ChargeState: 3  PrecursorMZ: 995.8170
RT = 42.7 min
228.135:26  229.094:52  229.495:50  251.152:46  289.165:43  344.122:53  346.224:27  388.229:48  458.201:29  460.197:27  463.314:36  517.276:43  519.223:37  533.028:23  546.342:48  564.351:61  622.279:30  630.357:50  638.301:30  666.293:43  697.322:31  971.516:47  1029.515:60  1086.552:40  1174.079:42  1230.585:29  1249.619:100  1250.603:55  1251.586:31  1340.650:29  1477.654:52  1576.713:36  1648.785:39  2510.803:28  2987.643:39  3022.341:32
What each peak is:
289.17 → y2
388.23 → y3
517.28 → y4
630.36 → y5
971.52 → y8
1086.55 → y9
1249.62 → y10
229.09 → b2
344.12 → b3
Peptide: NNDINILNEYQEYIYDNNILEVNR (fairly high)
PTMs: none | Calculated monoisotopic mass: 2984.4152 Da | Precursor mass error: +4.7 ppm | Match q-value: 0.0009 | Neutral mass: 2984.429 Da

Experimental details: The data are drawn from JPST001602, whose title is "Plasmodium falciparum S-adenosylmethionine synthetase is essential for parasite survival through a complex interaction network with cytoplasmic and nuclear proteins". Recorded for this sample: organism: Plasmodium falciparum; strain: NF54; extract: streptavidin pull-down of biotinylated proteins; method: nanoLC-MS/MS Orbitrap Exploris 480 DDA positive mode. Digestion: trypsin. The data were collected using HCD fragmentation.